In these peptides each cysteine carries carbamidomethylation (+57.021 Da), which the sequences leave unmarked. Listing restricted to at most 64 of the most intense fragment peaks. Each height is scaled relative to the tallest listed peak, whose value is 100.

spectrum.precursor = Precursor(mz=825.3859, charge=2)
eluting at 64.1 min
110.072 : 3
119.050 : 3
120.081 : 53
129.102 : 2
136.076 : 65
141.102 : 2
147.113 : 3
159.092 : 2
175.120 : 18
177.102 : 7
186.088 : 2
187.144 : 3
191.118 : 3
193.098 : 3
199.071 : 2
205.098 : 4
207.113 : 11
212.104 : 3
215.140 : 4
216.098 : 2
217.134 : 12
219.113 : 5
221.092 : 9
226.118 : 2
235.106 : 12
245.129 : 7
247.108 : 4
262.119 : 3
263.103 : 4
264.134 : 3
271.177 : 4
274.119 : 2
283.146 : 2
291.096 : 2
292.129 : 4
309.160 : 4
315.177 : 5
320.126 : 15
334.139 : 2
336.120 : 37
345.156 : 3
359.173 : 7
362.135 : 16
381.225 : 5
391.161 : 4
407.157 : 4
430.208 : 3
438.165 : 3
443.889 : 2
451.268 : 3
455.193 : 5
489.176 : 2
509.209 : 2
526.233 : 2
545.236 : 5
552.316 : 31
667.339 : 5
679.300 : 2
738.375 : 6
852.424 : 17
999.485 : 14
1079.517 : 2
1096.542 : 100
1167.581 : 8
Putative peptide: YGDFAPFNADTYLR
Reliability: near certain
Calculated mass: 1648.7522 Da
Share of listed intensity explained: 79%
Bonds covered: 11 of 13
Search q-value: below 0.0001
Source protein: Signal recognition particle-docking protein FtsY (HMPREF9195_01716, A0AA87NNT8)
Precursor neutral mass: 1648.757 Da
Residues whose order the peaks leave open: Y1-G2, Y12-L13
Assigned peaks: 120.081 = imm(F), 136.076 = imm(Y), 175.120 = y1, 186.088 = internal-NA, 191.118 = internal-FA-CO, 193.098 = a2, 217.134 = internal-PF-CO, 219.113 = internal-FA, 221.092 = b2, 235.106 = internal-DF-CO, 245.129 = internal-PF, 262.119 = internal-FN, 263.103 = internal-DF, 271.177 = y2-NH3, 320.126 = internal-GDF, 334.139 = internal-DFA, 336.120 = b3, 359.173 = internal-PFN, 391.161 = internal-GDFA, 430.208 = internal-APFN, 451.268 = y3, 545.236 = internal-PFNAD, 552.316 = y4, 667.339 = y5, 738.375 = y6, 852.424 = y7, 999.485 = y8, 1079.517 = y9-NH3, 1096.542 = y9, 1167.581 = y10

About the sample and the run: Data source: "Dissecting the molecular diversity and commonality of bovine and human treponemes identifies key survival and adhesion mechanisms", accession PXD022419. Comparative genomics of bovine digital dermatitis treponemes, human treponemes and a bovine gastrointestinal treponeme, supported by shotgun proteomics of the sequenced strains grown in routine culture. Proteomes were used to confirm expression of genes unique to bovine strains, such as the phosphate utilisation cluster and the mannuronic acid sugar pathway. Experimental condition: material: cell pellet. enzyme=trypsin. What were the spectra measured on? Q Exactive.